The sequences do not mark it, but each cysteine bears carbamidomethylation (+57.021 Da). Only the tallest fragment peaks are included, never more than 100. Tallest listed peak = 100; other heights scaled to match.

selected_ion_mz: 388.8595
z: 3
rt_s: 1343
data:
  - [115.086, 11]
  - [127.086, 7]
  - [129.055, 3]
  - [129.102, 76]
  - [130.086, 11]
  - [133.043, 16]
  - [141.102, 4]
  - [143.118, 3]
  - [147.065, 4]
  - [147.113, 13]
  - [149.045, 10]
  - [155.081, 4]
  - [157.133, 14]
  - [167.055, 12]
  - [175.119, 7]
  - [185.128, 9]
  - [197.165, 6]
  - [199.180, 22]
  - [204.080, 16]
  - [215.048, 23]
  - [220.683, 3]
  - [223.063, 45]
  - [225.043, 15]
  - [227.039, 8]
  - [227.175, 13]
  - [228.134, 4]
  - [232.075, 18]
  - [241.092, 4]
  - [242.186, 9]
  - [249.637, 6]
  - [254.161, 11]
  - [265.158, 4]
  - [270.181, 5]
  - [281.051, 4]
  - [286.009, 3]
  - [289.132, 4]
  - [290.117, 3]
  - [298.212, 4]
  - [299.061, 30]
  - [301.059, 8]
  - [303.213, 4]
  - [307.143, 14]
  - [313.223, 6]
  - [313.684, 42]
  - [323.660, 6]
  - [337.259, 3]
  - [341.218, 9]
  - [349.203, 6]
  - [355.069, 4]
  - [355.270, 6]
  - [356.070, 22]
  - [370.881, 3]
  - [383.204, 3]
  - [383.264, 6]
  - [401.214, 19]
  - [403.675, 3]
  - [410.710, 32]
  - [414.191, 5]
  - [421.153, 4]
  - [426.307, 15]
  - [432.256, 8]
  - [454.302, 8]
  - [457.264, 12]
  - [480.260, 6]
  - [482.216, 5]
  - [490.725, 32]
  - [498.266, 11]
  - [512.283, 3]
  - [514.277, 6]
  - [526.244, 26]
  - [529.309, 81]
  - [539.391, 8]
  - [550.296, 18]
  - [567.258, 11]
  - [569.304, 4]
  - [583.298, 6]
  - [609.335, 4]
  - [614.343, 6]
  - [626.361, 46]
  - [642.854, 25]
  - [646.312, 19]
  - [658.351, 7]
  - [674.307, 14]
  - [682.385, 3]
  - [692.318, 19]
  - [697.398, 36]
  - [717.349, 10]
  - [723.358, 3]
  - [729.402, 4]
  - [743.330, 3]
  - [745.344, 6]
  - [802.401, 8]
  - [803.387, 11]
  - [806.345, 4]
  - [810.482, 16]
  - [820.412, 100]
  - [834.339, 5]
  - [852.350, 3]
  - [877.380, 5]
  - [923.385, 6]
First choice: IACPRPYCK
How sure: confident
Close rivals: none close
Modifications: only the fixed ones
Precursor mass error: -1.1 ppm
Explained intensity: 31%
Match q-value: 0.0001
Protein match: Type 1 phosphatidylinositol 4,5-bisphosphate 4-phosphatase (PIP4P1, Q86T03)
Protein positions: 140-148
Species: Homo sapiens
Measured neutral mass: 1163.557 Da
Order not fixed by the main ion series: P6-Y7
Labelled peaks: y1-H2O at 129.102, y1-NH3 at 130.086, imm. C(cam) at 133.043, y1 at 147.113, a2 at 157.133, b2 at 185.128, y2-H2O at 289.132, y2-NH3 at 290.117, y2 at 307.143, y6 2+ at 410.710, CPR internal at 414.191, PYC internal at 421.153, y7-NH3 2+ at 482.216, y7 2+ at 490.725, PRPY internal at 514.277, y8 2+ at 526.244, y4 at 567.258, PRPYC internal at 674.307, y5 at 723.358, y6-NH3 at 803.387, y6 at 820.412

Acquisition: Sample from Homo sapiens. Adenovirus-expressed TMEM55B-WT-GFP or P66A-GFP in U2OS cells, ±300 µM NaAsO2 for 2 h; GFP-Trap immunoprecipitation, SDS-PAGE gel bands, TCEP/chloroacetamide, chymotrypsin digestion; nanoLC (Ultimate 3000) on Orbitrap Fusion Lumos; Mascot/Proteome Discoverer label-free AUC. The peptide ions were fragmented by HCD; the mass spectrometer was Orbitrap Fusion Lumos.